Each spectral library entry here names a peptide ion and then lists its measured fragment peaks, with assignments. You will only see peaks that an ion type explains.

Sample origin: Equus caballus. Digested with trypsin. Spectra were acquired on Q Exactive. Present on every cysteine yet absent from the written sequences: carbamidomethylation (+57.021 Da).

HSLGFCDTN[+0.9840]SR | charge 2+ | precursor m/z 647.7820
mz:158.093, rel_int:42, ion:y1-NH3
mz:175.119, rel_int:144, ion:y1
mz:197.103, rel_int:72, ion:a2
mz:207.088, rel_int:53, ion:b2-H2O
mz:225.098, rel_int:335, ion:b2
mz:245.124, rel_int:46, ion:y2-NH3
mz:262.151, rel_int:1000, ion:y2
mz:377.177, rel_int:45, ion:y3
mz:478.227, rel_int:109, ion:y4
mz:957.372, rel_int:54, ion:y8
mz:1070.453, rel_int:42, ion:y9
ID confidence: fairly confident